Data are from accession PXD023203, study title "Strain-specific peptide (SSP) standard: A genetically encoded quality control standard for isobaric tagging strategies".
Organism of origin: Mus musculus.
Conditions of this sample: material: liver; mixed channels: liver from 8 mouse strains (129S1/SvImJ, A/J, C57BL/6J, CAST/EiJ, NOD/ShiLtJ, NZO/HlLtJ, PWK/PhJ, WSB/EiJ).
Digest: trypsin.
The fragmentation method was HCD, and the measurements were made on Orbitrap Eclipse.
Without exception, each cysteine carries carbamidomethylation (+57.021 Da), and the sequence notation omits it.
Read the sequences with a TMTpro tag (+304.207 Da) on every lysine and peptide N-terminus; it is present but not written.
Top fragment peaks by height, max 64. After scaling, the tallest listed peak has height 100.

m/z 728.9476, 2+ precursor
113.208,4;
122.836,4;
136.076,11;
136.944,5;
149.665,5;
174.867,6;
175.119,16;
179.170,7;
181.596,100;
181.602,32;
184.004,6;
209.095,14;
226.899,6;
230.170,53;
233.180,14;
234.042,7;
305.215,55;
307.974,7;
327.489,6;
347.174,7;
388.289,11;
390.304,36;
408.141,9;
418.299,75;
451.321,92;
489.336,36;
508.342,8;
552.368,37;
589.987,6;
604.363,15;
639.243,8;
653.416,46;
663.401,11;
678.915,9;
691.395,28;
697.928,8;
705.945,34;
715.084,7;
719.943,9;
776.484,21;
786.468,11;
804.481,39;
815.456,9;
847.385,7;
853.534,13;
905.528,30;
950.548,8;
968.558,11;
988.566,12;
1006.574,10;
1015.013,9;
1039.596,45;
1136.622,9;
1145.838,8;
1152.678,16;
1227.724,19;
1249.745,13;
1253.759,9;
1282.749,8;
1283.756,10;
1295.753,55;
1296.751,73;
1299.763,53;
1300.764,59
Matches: {"LAS(+27.99)SLTTK": 0.90}
Elemental formula: C52[13C]14H115N11[15N]4O20
Monoisotopic mass: 1455.8794 Da
Precursor mass error: +0.9 ppm
Matched intensity: 45%
Cleavages seen: 7 of 7
Source protein: Cytochrome b-c1 complex subunit 2, mitochondrial (Uqcrc2, Q9DB77)
Protein positions: 85-92
Protein's organism: Mus musculus
Precursor neutral mass: 1455.881 Da
Stretches of unproven order: none
Assigned peaks:
113.208,4 ?;
122.836,4 ?;
136.076,11 ?;
136.944,5 ?;
149.665,5 ?;
174.867,6 ?;
175.119,16 ?;
179.170,7 ?;
181.596,100 ?;
181.602,32 ?;
184.004,6 ?;
209.095,14 ?;
226.899,6 ?;
230.170,53 ?;
233.180,14 ?;
234.042,7 ?;
305.215,55 whole tag;
307.974,7 ?;
327.489,6 ?;
347.174,7 ?;
388.289,11 ?;
390.304,36 a1;
408.141,9 ?;
418.299,75 b1;
451.321,92 y1;
489.336,36 b2;
508.342,8 ?;
552.368,37 y2;
589.987,6 ?;
604.363,15 b3;
639.243,8 ?;
653.416,46 y3;
663.401,11 a4;
678.915,9 ?;
691.395,28 b4;
697.928,8 ?;
705.945,34 ?;
715.084,7 ?;
719.943,9 p-H2O 2+;
776.484,21 a5;
786.468,11 b5-H2O;
804.481,39 b5;
815.456,9 ?;
847.385,7 ?;
853.534,13 y5;
905.528,30 b6;
950.548,8 y6-H2O;
968.558,11 y6;
988.566,12 b7-H2O;
1006.574,10 b7;
1015.013,9 ?;
1039.596,45 y7;
1136.622,9 ?;
1145.838,8 ?;
1152.678,16 ?;
1227.724,19 ?;
1249.745,13 ?;
1253.759,9 ?;
1282.749,8 ?;
1283.756,10 ?;
1295.753,55 ?;
1296.751,73 ?;
1299.763,53 ?;
1300.764,59 ?